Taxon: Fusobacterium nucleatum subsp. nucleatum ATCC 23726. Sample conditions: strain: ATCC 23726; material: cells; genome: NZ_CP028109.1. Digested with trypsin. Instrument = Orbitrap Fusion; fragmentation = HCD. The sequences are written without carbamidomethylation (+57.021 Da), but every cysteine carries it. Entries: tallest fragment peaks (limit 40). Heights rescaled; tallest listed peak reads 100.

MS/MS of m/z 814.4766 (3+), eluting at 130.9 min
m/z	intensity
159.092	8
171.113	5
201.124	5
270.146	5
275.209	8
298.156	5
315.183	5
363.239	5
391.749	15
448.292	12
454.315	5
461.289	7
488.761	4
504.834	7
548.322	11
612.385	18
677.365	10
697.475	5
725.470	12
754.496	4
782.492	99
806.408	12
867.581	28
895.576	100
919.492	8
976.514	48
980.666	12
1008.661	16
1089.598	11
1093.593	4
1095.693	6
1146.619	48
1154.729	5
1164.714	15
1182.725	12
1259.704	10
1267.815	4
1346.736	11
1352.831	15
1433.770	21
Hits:
* RVVVTGLGLISSLGIGLEESWKK	0.99
Modifications: none | Calculated mass: 2440.4053 Da | Precursor error: +1.1 ppm | Protein: 3-oxoacyl-[acyl-carrier-protein] synthase 2 (fabF, D5RC74) | Protein positions: 3-25 | Organism: Fusobacterium nucleatum | Neutral mass: 2440.408 Da | Order taken from the database: R1-V4, T5-G6
Identified fragments: 275.209 y2, 461.289 y3, 548.322 y4, 677.365 y5, 806.408 y6, 919.492 y7, 976.514 y8, 488.761 y8^2, 1089.598 y9, 1146.619 y10, 1259.704 y11, 1346.736 y12, 1433.770 y13, 454.315 b4, 612.385 b6, 725.470 b7, 363.239 b7^2, 782.492 b8, 391.749 b8^2, 895.576 b9, 448.292 b9^2, 1008.661 b10, 504.834 b10^2, 1095.693 b11, 1182.725 b12, 1352.831 b14, 1164.714 b12-H2O, 697.475 a7, 754.496 a8, 867.581 a9, 980.666 a10, 1154.729 a12, 171.113 internal GL, 201.124 internal VT, 315.183 internal WK, 159.092 W immonium